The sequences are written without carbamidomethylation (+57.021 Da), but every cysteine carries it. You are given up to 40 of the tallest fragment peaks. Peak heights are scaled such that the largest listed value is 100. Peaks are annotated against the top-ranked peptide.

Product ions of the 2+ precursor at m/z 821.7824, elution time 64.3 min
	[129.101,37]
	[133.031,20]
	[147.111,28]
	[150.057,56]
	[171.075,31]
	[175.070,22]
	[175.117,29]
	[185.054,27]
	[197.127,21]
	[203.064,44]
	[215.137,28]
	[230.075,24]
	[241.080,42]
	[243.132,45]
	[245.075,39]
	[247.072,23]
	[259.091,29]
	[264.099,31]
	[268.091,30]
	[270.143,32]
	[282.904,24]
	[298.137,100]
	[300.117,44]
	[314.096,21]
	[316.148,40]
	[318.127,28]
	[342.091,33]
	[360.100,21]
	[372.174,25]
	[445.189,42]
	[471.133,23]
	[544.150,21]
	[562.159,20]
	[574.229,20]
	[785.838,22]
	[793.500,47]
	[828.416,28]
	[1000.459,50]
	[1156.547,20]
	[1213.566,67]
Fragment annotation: [(150.06, "y1 +M"), (264.10, "y2 +N"), (203.06, "b2 +DS"), (316.15, "b3 +L"), (445.19, "b4 +E"), (574.23, "b5 +E"), (247.07, "y2-17"), (185.05, "b2-18"), (298.14, "b3-18"), (175.07, "a2"), (342.09, "int(EDD-18)"), (360.10, "int(EDD)"), (372.17, "int(LEE)")]
Best hit: DSLEEEDDSDEDNM (highly likely, 90%)
Modified residues: none
Share of listed intensity explained: 36%
Cleavages seen: 6 of 13
Taxon: Sparus aurata
Measured neutral mass: 1641.550 Da
Stretches of unproven order: D1-S2, E6-D12

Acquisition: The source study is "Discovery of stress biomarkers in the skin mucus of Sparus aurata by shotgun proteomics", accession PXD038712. The sample was sourced from Sparus aurata. Sample conditions: material: skin mucus; treatment: hypoxia. Proteolytic enzyme: trypsin. Instrument = Q Exactive.